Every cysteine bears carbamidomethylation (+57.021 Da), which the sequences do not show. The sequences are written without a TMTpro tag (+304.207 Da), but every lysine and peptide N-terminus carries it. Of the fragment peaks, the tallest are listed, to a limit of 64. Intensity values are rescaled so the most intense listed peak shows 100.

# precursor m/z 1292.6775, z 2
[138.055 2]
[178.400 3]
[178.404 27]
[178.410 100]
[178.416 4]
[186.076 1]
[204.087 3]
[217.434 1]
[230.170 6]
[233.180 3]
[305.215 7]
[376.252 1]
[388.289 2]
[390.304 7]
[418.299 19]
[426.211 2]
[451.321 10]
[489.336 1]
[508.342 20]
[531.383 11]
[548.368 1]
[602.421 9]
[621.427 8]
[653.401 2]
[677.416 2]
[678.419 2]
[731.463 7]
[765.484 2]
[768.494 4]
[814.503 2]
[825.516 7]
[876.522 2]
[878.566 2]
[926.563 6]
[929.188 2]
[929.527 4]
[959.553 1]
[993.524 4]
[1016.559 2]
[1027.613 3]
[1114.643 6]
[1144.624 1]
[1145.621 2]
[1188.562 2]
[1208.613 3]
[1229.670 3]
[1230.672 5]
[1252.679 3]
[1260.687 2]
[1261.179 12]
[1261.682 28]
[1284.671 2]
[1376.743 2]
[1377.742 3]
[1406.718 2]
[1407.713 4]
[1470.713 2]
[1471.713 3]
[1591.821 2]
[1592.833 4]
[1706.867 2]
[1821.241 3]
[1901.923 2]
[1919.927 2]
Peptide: LLAEM[Oxidation]DSQFDSTTGFLGK
Confidence: 0.99
Modifications: oxidation on M5
Formula: C102[13C]14H184N22[15N]4O37S
Matched intensity: 41%
From protein: BET1 homolog (BET1, O15155)
Taxon: Homo sapiens
Residues whose order the peaks leave open: S7-Q8
Marked peaks:
- 305.215: tag ion
- 390.304: a1
- 418.299: b1
- 451.321: y1
- 508.342: y2
- 531.383: b2
- 602.421: b3
- 621.427: y3
- 731.463: b4
- 768.494: y4
- 814.503: b5-CH4SO
- 825.516: y5
- 926.563: y6
- 929.527: b6-CH4SO
- 993.524: b6
- 1016.559: b7-CH4SO
- 1027.613: y7
- 1114.643: y8
- 1144.624: b8-CH4SO
- 1145.621: b8-CH4SO M+1
- 1208.613: b8
- 1229.670: y9
- 1230.672: y9 M+1
- 1260.687: p-CH4SO 2+
- 1376.743: y10
- 1377.742: y10 M+1
- 1406.718: b10-CH4SO
- 1470.713: b10
- 1471.713: b10 M+1
- 1591.821: y12
- 1706.867: y13

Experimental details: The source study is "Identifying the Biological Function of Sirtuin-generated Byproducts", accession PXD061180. organism=Homo sapiens. Experimental condition: strain: HCT116; material: cell lysate; extract: soluble fraction after 48-58 °C heat gradient; multiplexed treatments: water control, O-acetyl-ADP-ribose, ADP-ribose, nicotinamide, NAD, AMP (1 mM each). Proteolytic enzyme: trypsin. Spectra were acquired by HCD fragmentation; the instrument was Orbitrap Fusion Lumos.